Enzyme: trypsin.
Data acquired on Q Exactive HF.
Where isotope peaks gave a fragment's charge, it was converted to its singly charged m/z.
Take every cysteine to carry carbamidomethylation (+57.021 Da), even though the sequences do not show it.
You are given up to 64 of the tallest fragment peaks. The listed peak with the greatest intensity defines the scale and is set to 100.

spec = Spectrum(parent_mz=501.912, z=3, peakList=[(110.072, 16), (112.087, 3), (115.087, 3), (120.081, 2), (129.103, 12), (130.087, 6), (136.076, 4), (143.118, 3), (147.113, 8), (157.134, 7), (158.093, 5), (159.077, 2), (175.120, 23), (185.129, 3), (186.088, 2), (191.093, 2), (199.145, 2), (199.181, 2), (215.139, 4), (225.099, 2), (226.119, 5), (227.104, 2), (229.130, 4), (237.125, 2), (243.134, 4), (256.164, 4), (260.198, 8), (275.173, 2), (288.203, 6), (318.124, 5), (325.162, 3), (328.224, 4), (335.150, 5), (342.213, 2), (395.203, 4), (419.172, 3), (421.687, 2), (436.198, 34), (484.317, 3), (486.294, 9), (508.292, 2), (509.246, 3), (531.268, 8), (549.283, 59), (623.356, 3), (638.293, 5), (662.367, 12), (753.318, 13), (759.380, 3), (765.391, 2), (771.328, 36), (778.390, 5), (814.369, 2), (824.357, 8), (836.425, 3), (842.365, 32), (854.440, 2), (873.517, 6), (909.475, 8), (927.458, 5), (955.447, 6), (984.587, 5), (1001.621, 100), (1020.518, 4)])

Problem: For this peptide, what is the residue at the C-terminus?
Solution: Arginine, R.

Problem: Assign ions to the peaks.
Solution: 175.120: y1 +R, 335.150: y2 +C, 436.198: y3 +T, 549.283: y4 +L, 662.367: y5 +I, 771.328: b7, 842.365: b8 +A, 421.687: b8^2, 955.447: b9 +I, 158.093: y1-NH3, 318.124: y2-NH3, 419.172: y3-NH3, 531.268: y4-H2O, 325.162: b3-H2O, 509.246: b5-H2O, 638.293: b6-H2O, 753.318: b7-H2O, 824.357: b8-H2O, 159.077: a2, 814.369: a8, 927.458: a9, 157.134: internal AI-CO, 185.129: internal AI, 215.139: internal LT, 328.224: internal ILT, 112.087: immonium R-NH3

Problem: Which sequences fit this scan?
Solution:
1) EGRPSEDAILTCR: 0.99

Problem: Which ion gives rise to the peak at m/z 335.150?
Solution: mz=335.150; ion=y2; description=the last 2 residues (CR), charge 1+